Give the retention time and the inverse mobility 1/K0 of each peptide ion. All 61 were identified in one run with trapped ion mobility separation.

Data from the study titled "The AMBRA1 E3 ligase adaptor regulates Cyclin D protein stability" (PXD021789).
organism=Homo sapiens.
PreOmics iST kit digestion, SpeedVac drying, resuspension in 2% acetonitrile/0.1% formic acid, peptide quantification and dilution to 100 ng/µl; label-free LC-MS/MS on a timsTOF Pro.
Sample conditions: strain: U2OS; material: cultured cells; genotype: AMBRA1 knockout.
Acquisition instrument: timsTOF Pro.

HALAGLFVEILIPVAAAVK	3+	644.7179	40.5	0.944
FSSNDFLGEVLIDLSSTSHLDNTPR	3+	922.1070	39.2	1.110
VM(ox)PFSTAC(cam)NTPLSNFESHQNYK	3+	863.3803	21.5	1.019
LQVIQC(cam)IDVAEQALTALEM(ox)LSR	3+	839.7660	44.8	1.040
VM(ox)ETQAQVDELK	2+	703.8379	10.5	1.002
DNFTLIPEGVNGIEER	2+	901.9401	25.5	1.109
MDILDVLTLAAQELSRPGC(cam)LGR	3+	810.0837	46.4	1.045
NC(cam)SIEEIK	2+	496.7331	8.6	0.863
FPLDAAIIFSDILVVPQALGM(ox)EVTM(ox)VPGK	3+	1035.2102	47.0	1.220
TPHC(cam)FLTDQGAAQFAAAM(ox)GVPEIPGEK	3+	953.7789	24.7	1.021
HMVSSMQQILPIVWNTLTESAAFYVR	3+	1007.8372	45.2	1.038
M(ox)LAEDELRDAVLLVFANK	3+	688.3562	36.5	0.944
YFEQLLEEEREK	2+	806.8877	19.5	1.103
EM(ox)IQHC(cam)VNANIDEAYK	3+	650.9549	13.4	0.865
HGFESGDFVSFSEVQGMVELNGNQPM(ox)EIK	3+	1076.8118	29.5	1.068
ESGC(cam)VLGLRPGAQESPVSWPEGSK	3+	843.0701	21.9	0.952
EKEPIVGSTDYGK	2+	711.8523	9.4	0.975
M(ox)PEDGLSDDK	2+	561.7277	3.3	0.881
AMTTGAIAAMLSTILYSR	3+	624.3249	42.0	0.966
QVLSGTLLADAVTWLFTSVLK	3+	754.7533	47.2	1.011
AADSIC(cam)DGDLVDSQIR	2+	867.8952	18.2	1.078
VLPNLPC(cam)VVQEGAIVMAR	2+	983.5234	31.6	1.202
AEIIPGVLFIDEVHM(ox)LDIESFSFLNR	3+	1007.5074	44.6	1.074
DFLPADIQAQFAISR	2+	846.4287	30.1	1.082
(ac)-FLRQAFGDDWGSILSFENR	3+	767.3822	24.8	0.950
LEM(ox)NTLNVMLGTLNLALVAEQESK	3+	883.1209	40.3	1.151
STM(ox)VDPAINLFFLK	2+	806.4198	32.6	1.062
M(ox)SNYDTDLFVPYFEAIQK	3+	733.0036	32.3	0.980
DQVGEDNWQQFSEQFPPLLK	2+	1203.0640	32.3	1.267
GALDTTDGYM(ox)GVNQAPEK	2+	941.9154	13.1	1.122
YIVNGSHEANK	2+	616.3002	1.1	0.959
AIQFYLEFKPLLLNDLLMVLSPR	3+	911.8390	46.9	1.042
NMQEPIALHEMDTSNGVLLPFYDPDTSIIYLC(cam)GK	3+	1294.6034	36.2	1.184
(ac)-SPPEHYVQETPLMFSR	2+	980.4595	28.5	1.161
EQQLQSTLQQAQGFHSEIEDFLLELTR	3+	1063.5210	41.1	1.081
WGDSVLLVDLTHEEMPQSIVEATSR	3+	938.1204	33.5	1.029
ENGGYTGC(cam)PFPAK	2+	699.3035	12.6	0.977
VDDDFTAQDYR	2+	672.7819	12.8	0.960
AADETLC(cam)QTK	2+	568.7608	2.9	0.878
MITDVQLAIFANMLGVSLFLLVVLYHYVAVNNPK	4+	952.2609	47.4	1.159
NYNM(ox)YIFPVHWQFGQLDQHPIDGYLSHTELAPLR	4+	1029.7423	33.0	1.155
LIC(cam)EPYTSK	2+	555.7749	22.6	0.876
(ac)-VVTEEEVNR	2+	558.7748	12.5	0.886
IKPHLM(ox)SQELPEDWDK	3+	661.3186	16.0	0.861
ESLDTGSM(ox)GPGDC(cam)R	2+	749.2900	6.8	0.979
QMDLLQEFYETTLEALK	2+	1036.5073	43.2	1.201
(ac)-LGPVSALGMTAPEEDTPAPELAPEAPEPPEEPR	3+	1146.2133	39.4	1.130
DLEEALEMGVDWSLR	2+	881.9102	35.5	1.198
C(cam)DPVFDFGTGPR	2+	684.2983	21.0	0.963
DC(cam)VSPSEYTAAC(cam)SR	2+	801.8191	11.3	1.019
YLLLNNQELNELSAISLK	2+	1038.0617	33.4	1.231
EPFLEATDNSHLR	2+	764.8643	15.3	1.035
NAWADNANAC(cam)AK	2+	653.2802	7.3	0.946
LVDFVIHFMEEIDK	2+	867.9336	37.3	1.131
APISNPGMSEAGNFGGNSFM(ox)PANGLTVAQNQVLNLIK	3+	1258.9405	36.2	1.202
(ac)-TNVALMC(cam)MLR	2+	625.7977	11.2	0.925
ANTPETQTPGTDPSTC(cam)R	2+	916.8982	7.5	1.094
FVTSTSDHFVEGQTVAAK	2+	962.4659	14.7	1.189
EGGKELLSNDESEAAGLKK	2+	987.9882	15.0	1.149
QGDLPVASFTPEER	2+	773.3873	19.7	1.026
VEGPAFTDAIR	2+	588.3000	17.6	0.925